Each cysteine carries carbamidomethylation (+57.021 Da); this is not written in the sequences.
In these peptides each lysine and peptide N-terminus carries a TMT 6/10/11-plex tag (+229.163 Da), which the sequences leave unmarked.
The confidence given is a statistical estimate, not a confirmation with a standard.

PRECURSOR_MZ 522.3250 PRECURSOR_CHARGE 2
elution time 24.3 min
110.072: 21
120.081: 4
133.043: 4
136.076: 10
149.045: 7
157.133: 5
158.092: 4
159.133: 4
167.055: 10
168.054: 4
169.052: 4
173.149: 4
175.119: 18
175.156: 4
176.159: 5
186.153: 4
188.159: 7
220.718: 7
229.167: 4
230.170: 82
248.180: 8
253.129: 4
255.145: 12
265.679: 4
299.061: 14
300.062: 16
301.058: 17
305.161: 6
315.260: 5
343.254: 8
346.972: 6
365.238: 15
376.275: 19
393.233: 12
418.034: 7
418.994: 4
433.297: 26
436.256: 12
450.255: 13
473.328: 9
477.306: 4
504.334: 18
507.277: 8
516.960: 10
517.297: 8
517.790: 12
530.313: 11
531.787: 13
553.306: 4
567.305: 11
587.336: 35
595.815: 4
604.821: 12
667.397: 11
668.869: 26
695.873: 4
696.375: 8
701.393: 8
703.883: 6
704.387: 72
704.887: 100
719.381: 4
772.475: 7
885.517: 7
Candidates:
* ILASASPR: 30%
Ions assigned:
158.092	y1-NH3+
175.119	y1+
230.170	whole tag
255.145	y2-NH3+
315.260	a1+
343.254	b1+
701.393	y7+
772.475	b6+

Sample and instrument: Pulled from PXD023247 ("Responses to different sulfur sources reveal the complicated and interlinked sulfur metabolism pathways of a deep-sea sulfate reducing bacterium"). Origin (species): Oceanidesulfovibrio marinus. Conditions of this sample: run type: fraction series; strain: CS1; material: cells. The peptides result from digestion with trypsin. Fragment spectra were generated by HCD and measured on Q Exactive Plus.